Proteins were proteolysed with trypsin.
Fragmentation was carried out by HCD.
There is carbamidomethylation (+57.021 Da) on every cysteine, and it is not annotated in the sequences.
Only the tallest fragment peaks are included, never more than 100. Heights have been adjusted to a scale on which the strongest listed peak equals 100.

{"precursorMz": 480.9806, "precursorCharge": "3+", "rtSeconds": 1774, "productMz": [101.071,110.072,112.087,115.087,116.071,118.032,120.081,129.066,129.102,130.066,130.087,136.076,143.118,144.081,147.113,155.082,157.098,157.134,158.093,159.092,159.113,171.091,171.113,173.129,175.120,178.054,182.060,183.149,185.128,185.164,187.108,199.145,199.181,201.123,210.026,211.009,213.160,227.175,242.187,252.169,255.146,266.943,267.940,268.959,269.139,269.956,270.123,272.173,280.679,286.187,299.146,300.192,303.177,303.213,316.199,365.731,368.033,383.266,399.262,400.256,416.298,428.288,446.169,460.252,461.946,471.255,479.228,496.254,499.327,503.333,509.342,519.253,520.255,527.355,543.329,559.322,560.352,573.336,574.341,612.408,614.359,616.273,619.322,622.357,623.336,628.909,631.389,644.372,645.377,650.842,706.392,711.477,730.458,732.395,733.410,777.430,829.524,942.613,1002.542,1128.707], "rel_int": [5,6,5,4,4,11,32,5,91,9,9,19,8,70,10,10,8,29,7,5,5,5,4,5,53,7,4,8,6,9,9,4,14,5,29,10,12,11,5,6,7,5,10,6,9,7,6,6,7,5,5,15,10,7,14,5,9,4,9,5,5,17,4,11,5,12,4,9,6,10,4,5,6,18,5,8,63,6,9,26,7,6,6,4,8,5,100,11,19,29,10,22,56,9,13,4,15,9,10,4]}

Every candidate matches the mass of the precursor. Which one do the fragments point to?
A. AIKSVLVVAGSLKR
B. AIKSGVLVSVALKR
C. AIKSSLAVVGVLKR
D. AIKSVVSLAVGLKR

Candidate A.

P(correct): 0.99
Peak identities: 175.120 y1, 303.213 y2, 416.298 y3, 503.333 y4, 252.169 y4(2+), 560.352 y5, 280.679 y5(2+), 631.389 y6, 316.199 y6(2+), 730.458 y7, 365.731 y7(2+), 829.524 y8, 942.613 y9, 1128.707 y11, 628.909 y12(2+), 185.128 b2, 400.256 b4, 499.327 b5, 612.408 b6, 711.477 b7, 158.093 y1-NH3, 286.187 y2-NH3, 543.329 y5-NH3, 614.359 y6-NH3, 157.134 a2, 300.192 internal-SVL, 383.266 internal-LVVA, 399.262 internal-SVLV, 428.288 internal-IKSV, 112.087 imm. R-NH3